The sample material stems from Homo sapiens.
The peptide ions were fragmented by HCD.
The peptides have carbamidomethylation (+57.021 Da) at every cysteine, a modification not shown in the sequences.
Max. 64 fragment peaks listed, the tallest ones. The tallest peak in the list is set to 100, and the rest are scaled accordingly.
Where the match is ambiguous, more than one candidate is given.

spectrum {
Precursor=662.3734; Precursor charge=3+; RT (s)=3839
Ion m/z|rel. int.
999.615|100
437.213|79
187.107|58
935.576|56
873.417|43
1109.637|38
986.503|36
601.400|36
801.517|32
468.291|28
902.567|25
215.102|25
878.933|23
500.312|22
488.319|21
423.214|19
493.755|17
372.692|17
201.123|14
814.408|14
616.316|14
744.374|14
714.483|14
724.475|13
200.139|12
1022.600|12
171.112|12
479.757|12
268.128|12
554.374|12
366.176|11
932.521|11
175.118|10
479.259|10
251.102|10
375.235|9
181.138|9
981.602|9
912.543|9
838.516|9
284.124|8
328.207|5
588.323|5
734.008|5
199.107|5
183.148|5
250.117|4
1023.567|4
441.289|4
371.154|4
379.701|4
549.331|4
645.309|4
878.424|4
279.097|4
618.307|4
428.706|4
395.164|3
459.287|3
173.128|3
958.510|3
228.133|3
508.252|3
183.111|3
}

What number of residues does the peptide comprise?
It has 17 residues.

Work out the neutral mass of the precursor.
Using (m/z − 1.00728) × 3, the mass is 1984.098 Da.

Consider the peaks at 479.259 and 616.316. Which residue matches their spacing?
The observed gap, 137.057, agrees with the residue mass of histidine (H), 137.059.

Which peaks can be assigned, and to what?
175.118 y1, 375.235 y3, 488.319 y4, 601.400 y5, 714.483 y6, 801.517 y7, 902.567 y8, 999.615 y9, 500.312 y9(2+), 366.176 b3, 479.259 b4, 616.316 b5, 744.374 b6, 372.692 b6(2+), 873.417 b7, 437.213 b7(2+), 986.503 b8, 493.755 b8(2+), 981.602 y9-H2O, 201.123 a2, 588.323 a5, 958.510 a8, 171.112 internal PT-CO, 199.107 internal PT, 395.164 internal HQE, 508.252 internal LHQE

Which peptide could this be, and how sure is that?
DLHLHQEIPTSLLILSR (very high, 99%)

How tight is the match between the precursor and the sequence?
Error in ppm: -6.1 (calculated m/z 662.3775).

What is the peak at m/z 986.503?
The peak at m/z 986.503 comes from b8, that is, the first 8 residues (DLHLHQEI), charge 1+.

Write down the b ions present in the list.
b3, b4, b5, b6, b7 and b8.

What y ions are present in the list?
y1, y3, y4, y5, y6, y7, y8 and y9.